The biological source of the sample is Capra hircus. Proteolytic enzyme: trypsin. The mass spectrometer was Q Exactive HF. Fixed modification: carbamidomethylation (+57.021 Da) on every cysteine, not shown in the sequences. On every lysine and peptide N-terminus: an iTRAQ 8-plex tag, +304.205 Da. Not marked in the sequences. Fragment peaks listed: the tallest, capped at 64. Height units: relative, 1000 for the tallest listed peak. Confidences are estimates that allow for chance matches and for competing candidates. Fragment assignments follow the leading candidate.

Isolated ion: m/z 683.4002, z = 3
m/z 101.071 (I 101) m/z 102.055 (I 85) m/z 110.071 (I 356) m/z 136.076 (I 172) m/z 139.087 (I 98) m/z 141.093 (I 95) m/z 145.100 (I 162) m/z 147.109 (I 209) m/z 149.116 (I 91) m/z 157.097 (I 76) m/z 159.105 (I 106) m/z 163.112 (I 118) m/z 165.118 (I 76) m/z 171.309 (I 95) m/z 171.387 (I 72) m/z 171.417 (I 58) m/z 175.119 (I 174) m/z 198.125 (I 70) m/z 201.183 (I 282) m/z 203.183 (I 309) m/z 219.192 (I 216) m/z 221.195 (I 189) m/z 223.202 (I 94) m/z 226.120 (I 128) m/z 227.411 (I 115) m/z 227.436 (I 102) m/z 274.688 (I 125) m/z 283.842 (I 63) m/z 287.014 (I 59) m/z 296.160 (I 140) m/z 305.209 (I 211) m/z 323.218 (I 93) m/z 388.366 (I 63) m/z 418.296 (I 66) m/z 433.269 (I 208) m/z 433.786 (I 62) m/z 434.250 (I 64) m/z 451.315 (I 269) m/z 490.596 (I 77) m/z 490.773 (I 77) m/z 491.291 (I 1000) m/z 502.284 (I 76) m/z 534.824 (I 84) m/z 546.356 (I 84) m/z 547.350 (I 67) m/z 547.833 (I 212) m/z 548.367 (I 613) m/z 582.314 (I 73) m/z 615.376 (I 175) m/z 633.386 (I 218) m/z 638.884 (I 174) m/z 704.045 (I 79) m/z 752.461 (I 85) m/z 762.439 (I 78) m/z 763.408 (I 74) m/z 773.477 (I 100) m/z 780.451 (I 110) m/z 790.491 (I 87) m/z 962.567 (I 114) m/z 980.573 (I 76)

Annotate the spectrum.
451.32 is y1+; 548.37 is y2+; 274.69 is y2++; 773.48 is y4+; 534.82 is y7++; 433.27 is b1+; 546.36 is b2+; 633.39 is b3+; 780.45 is b4+; 980.57 is b6+; 615.38 is b3-H2O+; 762.44 is b4-H2O+; 962.57 is b6-H2O+; 752.46 is a4+; 296.16 is int. PPT; 101.07 is imm Q; 305.21 is cleaved tag

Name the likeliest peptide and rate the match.
QLSFISPPTPQPK
Est. probability: 0.99

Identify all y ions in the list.
y1, y2, y4 and y7.

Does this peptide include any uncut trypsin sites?
No site was missed.